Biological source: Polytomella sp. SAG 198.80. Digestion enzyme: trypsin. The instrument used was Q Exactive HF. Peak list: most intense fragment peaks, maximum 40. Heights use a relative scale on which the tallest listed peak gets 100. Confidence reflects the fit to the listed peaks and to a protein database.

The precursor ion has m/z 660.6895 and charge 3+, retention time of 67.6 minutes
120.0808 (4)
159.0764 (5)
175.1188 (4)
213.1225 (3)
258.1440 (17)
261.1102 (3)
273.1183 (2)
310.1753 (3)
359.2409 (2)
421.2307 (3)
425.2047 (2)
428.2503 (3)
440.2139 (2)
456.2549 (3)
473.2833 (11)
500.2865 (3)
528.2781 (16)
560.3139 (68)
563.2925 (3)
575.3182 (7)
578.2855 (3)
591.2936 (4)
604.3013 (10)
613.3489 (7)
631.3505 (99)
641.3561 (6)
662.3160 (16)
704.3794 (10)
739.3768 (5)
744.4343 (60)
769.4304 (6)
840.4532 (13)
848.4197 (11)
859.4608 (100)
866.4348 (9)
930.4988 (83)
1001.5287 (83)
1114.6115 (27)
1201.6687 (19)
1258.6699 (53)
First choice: SAVLGFFGSLAADLASNALR
Posterior probability: 99%
Other candidates: none close
Modifications: none
Formula: C89H142N24O27
Calculated monoisotopic mass: 1979.0476 Da
Precursor mass error: -0.5 ppm
Matched intensity: 84%
Bond coverage: 15 of 19
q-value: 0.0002
Order not shown by the fragments: S1-A2, L4-G5, G8-S9, A18-L19
Assignments:
120.0808 (4) <Imm-F>
159.0764 (5) <b2>
175.1188 (4) <y1>
213.1225 (3) <n/a>
258.1440 (17) <b3>
261.1102 (3) <n/a>
273.1183 (2) <internal ASN>
310.1753 (3) <n/a>
359.2409 (2) <y3>
421.2307 (3) <y8-18^2>
425.2047 (2) <n/a>
428.2503 (3) <b5>
440.2139 (2) <n/a>
456.2549 (3) <y4-17>
473.2833 (11) <y4>
500.2865 (3) <n/a>
528.2781 (16) <n/a>
560.3139 (68) <y5>
563.2925 (3) <n/a>
575.3182 (7) <b6>
578.2855 (3) <n/a>
591.2936 (4) <n/a>
604.3013 (10) <n/a>
613.3489 (7) <n/a>
631.3505 (99) <y6>
641.3561 (6) <n/a>
662.3160 (16) <n/a>
704.3794 (10) <b7-18>
739.3768 (5) <n/a>
744.4343 (60) <y7>
769.4304 (6) <n/a>
840.4532 (13) <n/a>
848.4197 (11) <b9-18>
859.4608 (100) <y8>
866.4348 (9) <b9>
930.4988 (83) <y9>
1001.5287 (83) <y10>
1114.6115 (27) <y11>
1201.6687 (19) <n/a>
1258.6699 (53) <y13>